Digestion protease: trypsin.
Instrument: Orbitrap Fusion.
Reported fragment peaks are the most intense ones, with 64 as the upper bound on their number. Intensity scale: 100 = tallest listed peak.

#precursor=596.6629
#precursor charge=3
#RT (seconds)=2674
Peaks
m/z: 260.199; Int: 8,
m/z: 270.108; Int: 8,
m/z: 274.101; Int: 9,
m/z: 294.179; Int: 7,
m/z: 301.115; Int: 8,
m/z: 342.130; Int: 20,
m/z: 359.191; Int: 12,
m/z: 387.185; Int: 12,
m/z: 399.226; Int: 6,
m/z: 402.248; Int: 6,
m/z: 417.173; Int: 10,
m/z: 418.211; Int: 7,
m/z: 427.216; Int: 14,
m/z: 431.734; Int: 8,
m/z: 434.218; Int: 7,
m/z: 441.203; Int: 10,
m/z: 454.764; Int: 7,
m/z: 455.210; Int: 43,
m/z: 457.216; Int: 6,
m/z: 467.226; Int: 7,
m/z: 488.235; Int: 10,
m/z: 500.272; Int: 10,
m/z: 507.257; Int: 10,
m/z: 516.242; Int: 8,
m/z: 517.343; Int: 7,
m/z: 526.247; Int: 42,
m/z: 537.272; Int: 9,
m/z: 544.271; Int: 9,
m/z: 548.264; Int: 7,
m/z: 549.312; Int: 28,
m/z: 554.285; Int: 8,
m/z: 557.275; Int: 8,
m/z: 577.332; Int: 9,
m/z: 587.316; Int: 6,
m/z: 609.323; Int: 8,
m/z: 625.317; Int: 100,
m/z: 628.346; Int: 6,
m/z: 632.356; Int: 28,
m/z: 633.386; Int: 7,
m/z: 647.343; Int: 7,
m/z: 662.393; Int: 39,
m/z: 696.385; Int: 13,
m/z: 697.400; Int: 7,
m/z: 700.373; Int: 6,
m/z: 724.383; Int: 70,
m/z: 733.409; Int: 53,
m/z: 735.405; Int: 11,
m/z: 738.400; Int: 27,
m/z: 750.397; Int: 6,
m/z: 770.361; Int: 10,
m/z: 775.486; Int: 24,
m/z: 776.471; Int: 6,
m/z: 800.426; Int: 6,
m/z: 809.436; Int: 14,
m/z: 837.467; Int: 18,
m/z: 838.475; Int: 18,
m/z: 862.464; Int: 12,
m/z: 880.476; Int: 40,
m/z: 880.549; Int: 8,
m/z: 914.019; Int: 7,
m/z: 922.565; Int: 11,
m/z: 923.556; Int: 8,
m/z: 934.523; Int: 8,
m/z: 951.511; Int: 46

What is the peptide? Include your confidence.
1) VPEDLAVIAFTDGIISK (99%)

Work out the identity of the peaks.
274.101 = internal TDG, 342.130 = internal PED, 387.185 = internal TDGI, 399.226 = internal DLAV, 431.734 = y8-H2O^2+, 441.203 = b4, 455.210 = internal PEDL, 517.343 = y5, 526.247 = internal PEDLA, 554.285 = b5, 625.317 = b6, 632.356 = y6, 724.383 = b7, 733.409 = y7, 837.467 = b8, 838.475 = b8 M+1, 862.464 = y8-H2O, 880.476 = y8, 951.511 = y9